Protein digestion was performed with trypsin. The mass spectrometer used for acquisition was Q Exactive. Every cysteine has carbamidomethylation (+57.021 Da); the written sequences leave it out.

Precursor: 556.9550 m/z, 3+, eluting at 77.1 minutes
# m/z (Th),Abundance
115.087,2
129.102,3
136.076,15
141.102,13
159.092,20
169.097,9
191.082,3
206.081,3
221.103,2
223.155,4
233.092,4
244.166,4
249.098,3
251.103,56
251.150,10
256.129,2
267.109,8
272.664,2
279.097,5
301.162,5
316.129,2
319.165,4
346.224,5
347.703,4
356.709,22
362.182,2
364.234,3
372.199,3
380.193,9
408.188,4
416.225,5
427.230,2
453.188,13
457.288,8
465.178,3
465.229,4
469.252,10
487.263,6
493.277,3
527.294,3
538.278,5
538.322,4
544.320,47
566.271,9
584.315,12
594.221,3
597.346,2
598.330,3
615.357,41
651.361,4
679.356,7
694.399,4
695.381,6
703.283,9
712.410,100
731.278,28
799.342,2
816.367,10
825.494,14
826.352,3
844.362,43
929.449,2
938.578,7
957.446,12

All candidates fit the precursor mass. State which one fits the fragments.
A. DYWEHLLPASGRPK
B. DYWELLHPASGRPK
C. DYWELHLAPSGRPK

It is A, DYWEHLLPASGRPK.

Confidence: 99%
Annotation: 129.102: y_1-H2O; 136.076: Y immonium; 141.102: int PA-CO; 159.092: W immonium; 169.097: int PA; 223.155: int HL-CO; 244.166: y_2; 249.098: int EH-H2O; 251.103: a_2; 251.150: int HL; 256.129: int PAS; 267.109: int EH; 272.664: y_5^2; 279.097: b_2; 301.162: int SGR; 316.129: int WE; 347.703: y_7-H2O^2; 356.709: y_7^2; 362.182: int EHL-H2O; 364.234: int HLL; 372.199: int ASGR; 380.193: int EHL; 453.188: int WEH; 457.288: y_4; 465.178: b_3; 469.252: int PASGR; 493.277: int EHLL; 527.294: y_5-NH3; 538.322: y_10^2; 544.320: y_5; 566.271: int WEHL; 594.221: b_4; 597.346: y_6-H2O; 598.330: y_6-NH3; 615.357: y_6; 694.399: y_7-H2O; 695.381: y_7-NH3; 703.283: a_5; 712.410: y_7; 731.278: b_5; 816.367: a_6; 825.494: y_8; 826.352: b_6-H2O; 844.362: b_6; 929.449: a_7; 938.578: y_9; 957.446: b_7